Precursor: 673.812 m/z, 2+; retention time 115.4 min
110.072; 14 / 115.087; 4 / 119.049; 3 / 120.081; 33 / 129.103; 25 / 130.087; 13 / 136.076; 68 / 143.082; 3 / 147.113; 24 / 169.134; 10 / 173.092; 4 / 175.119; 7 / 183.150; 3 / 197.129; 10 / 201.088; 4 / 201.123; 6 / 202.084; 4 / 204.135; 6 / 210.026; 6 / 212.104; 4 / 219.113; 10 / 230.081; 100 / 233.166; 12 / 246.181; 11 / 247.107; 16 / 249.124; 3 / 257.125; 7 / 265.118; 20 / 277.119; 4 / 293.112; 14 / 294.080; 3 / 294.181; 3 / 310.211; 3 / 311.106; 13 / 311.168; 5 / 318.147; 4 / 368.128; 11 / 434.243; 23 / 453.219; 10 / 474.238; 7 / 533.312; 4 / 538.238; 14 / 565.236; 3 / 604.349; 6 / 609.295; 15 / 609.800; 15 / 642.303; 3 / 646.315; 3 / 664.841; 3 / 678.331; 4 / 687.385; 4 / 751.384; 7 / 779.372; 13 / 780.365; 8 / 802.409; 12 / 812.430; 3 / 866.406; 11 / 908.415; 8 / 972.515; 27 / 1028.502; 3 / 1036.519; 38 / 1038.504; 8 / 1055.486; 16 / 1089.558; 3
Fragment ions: y1 at 147.11 | y2 at 246.18 | y4 at 434.24 | y5 at 533.31 | y6 at 604.35 | y7 at 751.38 | y8 at 866.41 | y10 at 1036.52 | b2 at 311.11 | b3 at 368.13 | y1-H2O at 129.10 | y1-NH3 at 130.09 | y7-CH4SO at 687.39 | y8-CH4SO at 802.41 | y10-CH4SO at 972.52 | b2-CH4SO at 247.11 | internal M[Oxidation]GI at 318.15 | immonium Y at 136.08
Hits:
- YM[Oxidation]GIDM[Oxidation]AVGMVK | 0.99
PTMs: oxidation on M2 and oxidation on M6; Elemental formula: C57H95N13O18S3; Share of listed intensity explained: 42%; Bond coverage: 9 of 11; Protein: Fructose-bisphosphate aldolase (fba, P56109); Position in protein: 55-66; Species: Helicobacter pylori; Neutral mass: 1345.609 Da; Stretches of unproven order: Y1-M2, G9-M10

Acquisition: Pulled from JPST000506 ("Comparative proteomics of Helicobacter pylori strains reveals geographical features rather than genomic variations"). Sample conditions: organism: Helicobacter pylori. Cleaved with trypsin.